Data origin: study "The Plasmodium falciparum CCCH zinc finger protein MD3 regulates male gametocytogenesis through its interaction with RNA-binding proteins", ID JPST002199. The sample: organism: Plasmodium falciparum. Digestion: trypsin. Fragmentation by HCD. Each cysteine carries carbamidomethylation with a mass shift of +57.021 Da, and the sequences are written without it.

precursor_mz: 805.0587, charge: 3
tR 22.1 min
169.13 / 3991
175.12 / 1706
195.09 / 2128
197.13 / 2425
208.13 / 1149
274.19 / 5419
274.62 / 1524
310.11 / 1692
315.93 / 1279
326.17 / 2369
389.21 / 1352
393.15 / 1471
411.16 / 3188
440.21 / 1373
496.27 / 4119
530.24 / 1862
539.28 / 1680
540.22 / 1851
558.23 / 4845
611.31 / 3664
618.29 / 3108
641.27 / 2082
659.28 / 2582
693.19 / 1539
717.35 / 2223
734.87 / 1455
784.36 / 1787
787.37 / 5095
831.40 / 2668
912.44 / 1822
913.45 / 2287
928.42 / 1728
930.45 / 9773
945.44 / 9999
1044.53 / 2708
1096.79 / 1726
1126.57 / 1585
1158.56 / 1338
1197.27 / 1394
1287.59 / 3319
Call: KTNVEETQPVENVNNVNDDVR
Certainty: very strong, 99%
Modifications: none
Monoisotopic mass: 2412.1517 Da
Backbone bonds with an ion: 10 of 20
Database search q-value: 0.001
Observed mass: 2412.154 Da
Peak labels: y(1) (175.12); y(2) (274.19); y(3) (389.21); y(5) (618.29); y(6) (717.35); y(7) (831.40); y(8) (945.44); y(10) (1158.56); y(11) (1287.59); b(8) (930.45); b(10) (1126.57); b(13)²⁺ (734.87); y(8)-NH3 (928.42); b(8)-H2O (912.44); internal-PV-CO (169.13); internal-PV (197.13); internal-PVE (326.17); internal-PVENV (539.28)